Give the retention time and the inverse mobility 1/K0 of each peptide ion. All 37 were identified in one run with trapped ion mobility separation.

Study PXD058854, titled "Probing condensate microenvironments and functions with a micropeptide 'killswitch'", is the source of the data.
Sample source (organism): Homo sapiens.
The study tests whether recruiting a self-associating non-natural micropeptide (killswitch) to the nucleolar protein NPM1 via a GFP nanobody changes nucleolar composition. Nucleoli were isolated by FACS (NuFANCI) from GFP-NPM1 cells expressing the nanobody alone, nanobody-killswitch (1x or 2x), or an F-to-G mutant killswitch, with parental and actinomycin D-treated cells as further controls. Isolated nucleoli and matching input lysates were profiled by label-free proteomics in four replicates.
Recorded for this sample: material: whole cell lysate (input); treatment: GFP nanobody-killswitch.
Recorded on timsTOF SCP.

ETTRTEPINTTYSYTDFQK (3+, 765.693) RT 30.2 min; 1/K0 = 0.928
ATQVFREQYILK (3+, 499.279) RT 31.2 min; 1/K0 = 0.773
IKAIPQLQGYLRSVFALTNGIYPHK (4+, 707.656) RT 58.8 min; 1/K0 = 0.938
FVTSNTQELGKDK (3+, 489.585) RT 17.2 min; 1/K0 = 0.788
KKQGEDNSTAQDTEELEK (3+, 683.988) RT 12.6 min; 1/K0 = 0.863
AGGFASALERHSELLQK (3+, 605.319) RT 32.4 min; 1/K0 = 0.878
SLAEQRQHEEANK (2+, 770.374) RT 10.6 min; 1/K0 = 1.028
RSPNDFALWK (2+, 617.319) RT 32.9 min; 1/K0 = 0.889
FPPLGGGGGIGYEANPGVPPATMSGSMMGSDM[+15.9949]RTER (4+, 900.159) RT 43.3 min; 1/K0 = 1.164
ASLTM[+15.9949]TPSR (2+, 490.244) RT 16.9 min; 1/K0 = 0.783
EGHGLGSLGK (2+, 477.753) RT 15.1 min; 1/K0 = 0.820
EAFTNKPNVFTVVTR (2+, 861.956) RT 36.2 min; 1/K0 = 1.098
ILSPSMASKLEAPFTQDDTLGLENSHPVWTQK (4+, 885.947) RT 48.6 min; 1/K0 = 1.062
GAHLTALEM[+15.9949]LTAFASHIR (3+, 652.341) RT 52.0 min; 1/K0 = 0.936
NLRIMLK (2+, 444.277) RT 26.7 min; 1/K0 = 0.801
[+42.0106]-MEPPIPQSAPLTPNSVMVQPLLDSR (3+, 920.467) RT 60.6 min; 1/K0 = 1.027
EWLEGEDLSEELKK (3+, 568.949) RT 37.3 min; 1/K0 = 0.862
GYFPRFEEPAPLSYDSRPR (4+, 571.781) RT 38.6 min; 1/K0 = 0.877
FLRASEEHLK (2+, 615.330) RT 15.6 min; 1/K0 = 0.949
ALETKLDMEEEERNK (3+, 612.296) RT 20.7 min; 1/K0 = 0.877
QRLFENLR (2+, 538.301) RT 24.7 min; 1/K0 = 0.887
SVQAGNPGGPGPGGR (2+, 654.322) RT 12.7 min; 1/K0 = 0.913
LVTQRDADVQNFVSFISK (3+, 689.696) RT 45.7 min; 1/K0 = 0.857
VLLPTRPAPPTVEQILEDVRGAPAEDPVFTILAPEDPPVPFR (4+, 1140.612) RT 62.7 min; 1/K0 = 1.050
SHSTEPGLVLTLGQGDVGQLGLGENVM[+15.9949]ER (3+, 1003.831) RT 47.4 min; 1/K0 = 1.068
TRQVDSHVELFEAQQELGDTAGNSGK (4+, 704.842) RT 33.0 min; 1/K0 = 0.973
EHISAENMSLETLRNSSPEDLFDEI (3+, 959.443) RT 54.5 min; 1/K0 = 1.018
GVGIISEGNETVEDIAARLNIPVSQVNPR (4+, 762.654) RT 57.5 min; 1/K0 = 1.004
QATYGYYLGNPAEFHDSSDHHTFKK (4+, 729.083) RT 28.7 min; 1/K0 = 0.934
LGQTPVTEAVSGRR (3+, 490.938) RT 21.7 min; 1/K0 = 0.781
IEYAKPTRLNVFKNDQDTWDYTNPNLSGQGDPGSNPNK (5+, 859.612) RT 36.8 min; 1/K0 = 1.070
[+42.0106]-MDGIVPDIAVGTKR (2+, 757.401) RT 45.8 min; 1/K0 = 1.084
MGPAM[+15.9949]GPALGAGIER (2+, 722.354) RT 29.5 min; 1/K0 = 1.000
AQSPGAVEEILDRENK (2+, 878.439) RT 32.4 min; 1/K0 = 1.133
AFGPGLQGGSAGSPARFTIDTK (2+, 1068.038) RT 35.9 min; 1/K0 = 1.225
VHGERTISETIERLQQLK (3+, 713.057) RT 37.0 min; 1/K0 = 0.980
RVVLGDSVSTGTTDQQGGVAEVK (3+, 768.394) RT 26.3 min; 1/K0 = 0.919